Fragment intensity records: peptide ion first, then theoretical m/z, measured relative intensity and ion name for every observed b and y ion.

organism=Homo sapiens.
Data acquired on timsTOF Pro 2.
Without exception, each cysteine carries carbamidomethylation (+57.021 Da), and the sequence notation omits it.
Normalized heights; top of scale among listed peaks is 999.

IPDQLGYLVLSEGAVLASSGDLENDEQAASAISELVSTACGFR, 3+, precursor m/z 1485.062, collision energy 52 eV
539.240 481 y4
610.277 518 y5
999.551 999 b9
1456.768 204 b14
1499.209 426 y29^2
1555.837 426 b15

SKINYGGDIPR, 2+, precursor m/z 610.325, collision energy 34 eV
329.218 799 b3
385.256 314 y3
557.304 285 y5
614.326 999 y6
891.432 599 y8

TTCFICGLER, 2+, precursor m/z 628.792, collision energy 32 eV
304.162 191 y2
363.133 533 b3
417.246 100 y3
474.267 391 y4
510.202 508 b4
634.298 999 y5
747.382 416 y6
894.450 208 y7
1054.481 258 y8

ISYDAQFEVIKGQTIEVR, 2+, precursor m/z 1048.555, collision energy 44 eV
403.230 999 y3
479.214 426 b4
550.251 133 b5
678.309 320 b6
802.442 586 y7
930.537 373 y8
1043.621 133 y9
1053.489 599 b9
1142.689 759 y10
1271.732 320 y11
1294.668 440 b11
1617.896 146 y14

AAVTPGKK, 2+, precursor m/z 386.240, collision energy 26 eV
242.150 123 b3
275.208 542 y2
332.229 296 y3
343.198 592 b4
429.282 999 y4
440.250 666 b5
530.330 728 y5
629.398 851 y6
700.435 308 y7

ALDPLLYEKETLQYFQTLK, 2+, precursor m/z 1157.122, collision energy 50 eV
623.376 654 b6
636.372 381 y5
786.440 854 b7
799.435 490 y6
927.493 418 y7
1040.578 545 y8
1141.625 200 y9
1398.763 999 y11

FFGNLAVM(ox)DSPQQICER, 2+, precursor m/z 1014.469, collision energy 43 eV
295.144 275 b2
464.192 724 y3
466.208 287 b4
577.276 287 y4
579.293 175 b5
650.330 699 b6
705.335 125 y5
749.398 300 b7
833.393 524 y6
896.433 575 b8
930.446 999 y7
1011.460 300 b9
1017.478 662 y8
1098.492 262 b10
1132.505 425 y9
1279.541 537 y10
1378.609 512 y11
1449.646 524 y12
1451.662 350 b13

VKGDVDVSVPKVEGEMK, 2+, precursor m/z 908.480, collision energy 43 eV
278.153 929 y2
285.192 676 b3
400.219 310 b4
407.196 859 y3
464.217 844 y4
499.287 676 b5
593.260 633 y5
614.314 999 b6
713.383 295 b7
800.415 281 b8
899.483 633 b9
917.476 394 y8
1016.544 915 y9
1103.577 352 y10
1202.645 155 y11
1317.672 352 y12

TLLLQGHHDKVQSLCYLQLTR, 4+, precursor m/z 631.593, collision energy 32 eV
389.251 329 y3
441.307 259 b4
450.756 717 b8^2
477.247 364 y7^2
517.309 799 y4
533.789 658 y8^2
572.317 646 b10^2
630.393 153 y5
641.335 999 y10^2
685.881 129 b12^2
785.939 388 b14^2
793.457 999 y6
812.430 259 y13^2
880.959 517 y14^2
947.486 118 b16^2
953.487 905 y7
1042.029 423 y17^2
1066.571 329 y8
1153.603 306 y9

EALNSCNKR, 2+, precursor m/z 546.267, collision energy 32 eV
303.214 207 y2
314.171 85 b3
417.257 432 y3
428.214 500 b4
515.246 378 b5
577.287 536 y4
664.320 737 y5
778.362 999 y6
789.320 213 b7
891.447 372 y7
917.415 524 b8